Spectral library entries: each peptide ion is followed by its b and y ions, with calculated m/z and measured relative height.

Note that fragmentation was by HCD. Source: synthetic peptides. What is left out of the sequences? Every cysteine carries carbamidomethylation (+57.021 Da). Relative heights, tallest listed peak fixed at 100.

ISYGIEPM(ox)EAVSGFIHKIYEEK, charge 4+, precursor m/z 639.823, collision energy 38
```text
1449.774:13 "y12"
1350.705:45 "y11"
1263.673:15 "y10"
1059.583:28 "y8"
946.499:86 "y7"
898.948:20 "y15++"
825.430:46 "y14++"
809.440:74 "y6"
760.909:34 "y13++"
725.390:78 "y12++"
681.345:56 "y5"
675.856:87 "y11++"
663.335:41 "b6"
631.985:57 "y16+++"
568.261:90 "y4"
534.292:20 "b5"
530.295:16 "y8++"
473.753:44 "y7++"
421.208:45 "b4"
405.198:33 "y3"
276.155:75 "y2"
201.123:100 "b2"
147.113:77 "y1"
```

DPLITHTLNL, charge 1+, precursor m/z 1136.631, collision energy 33
```text
1021.604:58 "y9"
1005.536:22 "b9"
924.551:3 "y8"
891.493:37 "b8"
811.467:14 "y7"
778.409:68 "b7"
698.383:60 "y6"
677.362:41 "b6"
597.336:85 "y5"
540.303:58 "b5"
460.277:6 "y4"
439.255:38 "b4"
326.171:100 "b3"
246.145:15 "y2"
213.087:14 "b2"
132.102:1 "y1"
```

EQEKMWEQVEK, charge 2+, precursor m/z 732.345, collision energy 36
```text
1317.578:2 "b10"
1206.582:29 "y9"
1089.467:9 "b8"
1077.540:41 "y8"
961.408:19 "b7"
949.445:95 "y7"
832.366:19 "b6"
818.404:100 "y6"
646.286:36 "b5"
632.325:57 "y5"
603.795:3 "y9++"
545.237:7 "b8++"
539.273:12 "y8++"
503.282:46 "y4"
481.208:3 "b7++"
387.151:15 "b3"
375.224:51 "y3"
276.155:84 "y2"
258.108:87 "b2"
147.113:87 "y1"
```

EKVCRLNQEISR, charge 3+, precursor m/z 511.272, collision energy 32
```text
1157.573:1 "b9"
859.463:2 "y7"
786.429:1 "b6"
746.379:4 "y6"
701.883:3 "y11++"
673.345:1 "b5"
637.835:100 "y10++"
635.832:1 "b10++"
632.336:9 "y5"
588.301:59 "y9++"
579.290:2 "b9++"
514.769:1 "b8++"
508.286:11 "y8++"
504.278:13 "y4"
450.740:2 "b7++"
393.718:1 "b6++"
375.235:14 "y3"
373.693:1 "y6++"
357.213:4 "b3"
337.176:1 "b5++"
316.672:1 "y5++"
262.151:7 "y2"
258.145:2 "b2"
188.121:1 "y3++"
175.119:7 "y1"
```